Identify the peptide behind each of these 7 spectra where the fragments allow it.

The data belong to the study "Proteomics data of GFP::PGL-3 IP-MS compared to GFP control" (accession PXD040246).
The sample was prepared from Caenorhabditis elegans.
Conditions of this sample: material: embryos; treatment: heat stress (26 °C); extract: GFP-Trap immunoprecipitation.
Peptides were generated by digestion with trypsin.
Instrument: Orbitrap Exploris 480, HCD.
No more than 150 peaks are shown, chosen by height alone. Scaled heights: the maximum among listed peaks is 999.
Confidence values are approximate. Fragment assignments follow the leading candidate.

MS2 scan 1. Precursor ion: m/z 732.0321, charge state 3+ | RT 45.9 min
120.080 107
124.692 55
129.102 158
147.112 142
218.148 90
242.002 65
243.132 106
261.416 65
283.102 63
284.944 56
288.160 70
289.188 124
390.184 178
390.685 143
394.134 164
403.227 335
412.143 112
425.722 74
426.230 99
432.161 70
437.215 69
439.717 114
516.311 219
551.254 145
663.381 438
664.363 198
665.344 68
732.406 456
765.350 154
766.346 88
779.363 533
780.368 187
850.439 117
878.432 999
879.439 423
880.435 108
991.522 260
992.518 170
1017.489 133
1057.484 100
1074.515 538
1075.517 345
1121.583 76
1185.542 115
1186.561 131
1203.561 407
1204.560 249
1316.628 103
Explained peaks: nothing assigned
Best candidate: no confident match

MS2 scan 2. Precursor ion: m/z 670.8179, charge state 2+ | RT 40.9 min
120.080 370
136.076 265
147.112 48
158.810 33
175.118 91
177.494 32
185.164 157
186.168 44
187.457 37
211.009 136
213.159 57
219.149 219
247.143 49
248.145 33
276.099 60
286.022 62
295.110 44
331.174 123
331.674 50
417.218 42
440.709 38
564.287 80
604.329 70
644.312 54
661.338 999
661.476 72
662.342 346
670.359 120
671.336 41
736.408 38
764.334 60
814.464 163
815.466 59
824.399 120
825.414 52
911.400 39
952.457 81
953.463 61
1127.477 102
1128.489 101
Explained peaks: nothing assigned
Best candidate: unidentified

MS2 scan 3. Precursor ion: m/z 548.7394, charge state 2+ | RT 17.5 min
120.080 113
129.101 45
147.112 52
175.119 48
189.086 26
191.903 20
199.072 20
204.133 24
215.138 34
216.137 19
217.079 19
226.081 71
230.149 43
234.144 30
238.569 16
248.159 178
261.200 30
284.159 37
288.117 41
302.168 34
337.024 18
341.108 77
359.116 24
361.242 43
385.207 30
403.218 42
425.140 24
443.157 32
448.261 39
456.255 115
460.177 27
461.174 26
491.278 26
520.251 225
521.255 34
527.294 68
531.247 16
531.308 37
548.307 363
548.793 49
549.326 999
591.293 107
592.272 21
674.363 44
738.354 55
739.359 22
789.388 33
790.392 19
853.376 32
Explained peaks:
120.08 → imm. F
175.12 → y1
226.08 → b2-H2O
341.11 → b3-H2O
359.12 → b3
456.26 → y4-CH4SO
520.25 → y4
521.26 → y4 M+1
527.29 → y5-CH4SO
591.29 → y5
738.35 → y6
739.36 → y6 M+1
789.39 → y7-CH4SO
790.39 → y7-CH4SO M+1
853.38 → y7
Best candidate: ENDFAPM[Oxidation]TR 95%
Intensity explained: 29%
Residues the ladder does not order: E1-N2, P6-T8

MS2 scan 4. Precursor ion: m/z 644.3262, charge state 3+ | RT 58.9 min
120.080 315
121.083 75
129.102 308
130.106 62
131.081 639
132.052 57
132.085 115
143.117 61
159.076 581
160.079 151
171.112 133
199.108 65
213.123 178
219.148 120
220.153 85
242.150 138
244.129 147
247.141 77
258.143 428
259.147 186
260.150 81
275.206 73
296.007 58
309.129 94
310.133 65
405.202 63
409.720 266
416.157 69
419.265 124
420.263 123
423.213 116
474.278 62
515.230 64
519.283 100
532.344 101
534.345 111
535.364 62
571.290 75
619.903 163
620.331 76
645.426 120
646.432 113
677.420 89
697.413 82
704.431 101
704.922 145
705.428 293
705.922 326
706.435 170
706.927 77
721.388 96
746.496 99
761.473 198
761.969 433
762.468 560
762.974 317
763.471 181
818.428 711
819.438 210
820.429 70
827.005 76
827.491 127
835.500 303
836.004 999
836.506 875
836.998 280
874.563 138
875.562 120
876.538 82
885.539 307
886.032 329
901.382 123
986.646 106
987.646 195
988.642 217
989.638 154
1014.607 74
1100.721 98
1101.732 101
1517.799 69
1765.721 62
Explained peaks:
409.72 → y8²⁺
416.16 → b3
515.23 → b4
519.28 → y5
620.33 → y6
721.39 → y7
818.43 → y8
819.44 → y8 M+1
901.38 → b7
Best candidate: WNDVWAELVPTTSSAVR 90%
Intensity explained: 11%
Residues the ladder does not order: W1-D3, W5-E7, L8-V9, S13-R17

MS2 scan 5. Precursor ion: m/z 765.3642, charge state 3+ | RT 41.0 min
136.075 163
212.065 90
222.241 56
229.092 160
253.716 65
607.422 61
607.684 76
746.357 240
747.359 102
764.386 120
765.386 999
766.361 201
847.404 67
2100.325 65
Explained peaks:
136.08 → imm. Y
212.07 → b2-NH3
229.09 → b2
746.36 → y7
747.36 → y7 M+1
847.40 → y8
Best candidate: NNSPLTTSNYIQNTPSGWGSR 60%; alternatively something unlisted 40%

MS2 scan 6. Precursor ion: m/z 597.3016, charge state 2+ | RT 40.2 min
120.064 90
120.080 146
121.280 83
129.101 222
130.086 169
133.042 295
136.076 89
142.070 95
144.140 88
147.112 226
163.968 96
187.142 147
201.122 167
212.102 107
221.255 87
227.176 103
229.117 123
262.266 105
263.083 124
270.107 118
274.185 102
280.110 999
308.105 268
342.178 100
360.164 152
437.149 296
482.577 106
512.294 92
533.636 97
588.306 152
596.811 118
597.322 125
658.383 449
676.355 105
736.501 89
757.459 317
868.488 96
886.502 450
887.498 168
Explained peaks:
120.08 → imm. F
129.10 → y1-H2O
130.09 → y1-NH3
133.04 → a1
147.11 → y1
201.12 → int(EV-CO)
227.18 → int(IL)
229.12 → int(EV)
280.11 → a2
308.11 → b2
342.18 → int(NNI)
437.15 → b3
588.31 → precursor-H2O²⁺
658.38 → y6
757.46 → y7
868.49 → y8-H2O
886.50 → y8
887.50 → y8 M+1
Best candidate: C[Carbamidomethyl]FEVGNNILK 80%; alternatively something unlisted 20%

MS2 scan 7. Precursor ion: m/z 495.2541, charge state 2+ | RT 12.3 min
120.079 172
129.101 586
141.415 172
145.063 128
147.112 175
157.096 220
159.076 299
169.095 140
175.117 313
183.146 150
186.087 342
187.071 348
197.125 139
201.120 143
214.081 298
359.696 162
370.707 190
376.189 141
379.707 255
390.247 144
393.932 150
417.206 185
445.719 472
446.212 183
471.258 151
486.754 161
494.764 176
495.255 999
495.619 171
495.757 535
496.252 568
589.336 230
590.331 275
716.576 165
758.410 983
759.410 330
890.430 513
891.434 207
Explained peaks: nothing assigned
Best candidate: none found